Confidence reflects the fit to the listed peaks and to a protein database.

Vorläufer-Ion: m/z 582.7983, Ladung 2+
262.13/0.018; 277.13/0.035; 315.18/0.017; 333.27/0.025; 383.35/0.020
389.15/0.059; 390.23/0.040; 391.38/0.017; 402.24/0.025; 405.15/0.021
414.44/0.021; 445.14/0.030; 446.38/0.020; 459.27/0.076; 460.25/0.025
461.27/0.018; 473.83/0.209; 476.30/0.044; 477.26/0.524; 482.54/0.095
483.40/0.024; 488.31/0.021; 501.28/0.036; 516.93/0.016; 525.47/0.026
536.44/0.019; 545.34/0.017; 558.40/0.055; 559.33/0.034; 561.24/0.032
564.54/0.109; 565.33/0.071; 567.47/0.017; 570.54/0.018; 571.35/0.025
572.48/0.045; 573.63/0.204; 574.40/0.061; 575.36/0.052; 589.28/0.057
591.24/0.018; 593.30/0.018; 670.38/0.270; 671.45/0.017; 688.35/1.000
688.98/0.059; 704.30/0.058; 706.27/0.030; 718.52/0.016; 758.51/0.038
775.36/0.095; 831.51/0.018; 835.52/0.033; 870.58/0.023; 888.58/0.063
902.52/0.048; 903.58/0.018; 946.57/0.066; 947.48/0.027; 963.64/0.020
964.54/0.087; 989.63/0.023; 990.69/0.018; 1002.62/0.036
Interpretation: AEQFIELASR as its M+1 isotope (medium) / AEQ[+0.9840]FIELASR (very low)
The 1 Da shift has two readings: isotope or deamidation.
Protein: Archaemetzincin (amzA, A0A6C0UPD5)
Location: 53-62
Protein's organism: Haloferax volcanii
Neutral mass: 1163.582 Da (M+1 peak)
Peak identities (top candidate): [(333.27, "y3"), (459.27, "b4-NH3"), (460.25, "b4-NH3 M+1"), (476.30, "b4"), (482.54, "y8 2+"), (558.40, "y5-NH3"), (571.35, "b5-H2O"), (573.63, "precursor-H2O 2+"), (589.28, "b5"), (670.38, "y6-H2O"), (688.35, "y6"), (831.51, "b7"), (835.52, "y7"), (902.52, "b8"), (903.58, "b8 M+1"), (946.57, "y8-NH3"), (947.48, "y8-NH3 M+1"), (989.63, "b9"), (990.69, "b9 M+1")]

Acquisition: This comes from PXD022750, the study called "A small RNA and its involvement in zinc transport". Sample species: Haloferax volcanii. The sample: strain: H66; genotype: wild type; material: cells; extract: cytosolic fraction; medium: Hv-Ca medium with uracil; time: exponential phase (OD650 0.6-0.74). Digestion of the proteins employed trypsin. MS/MS on LTQ Orbitrap Velos, fragmentation by CID. Fragment masses are of low resolution, good to about 0.5 m/z.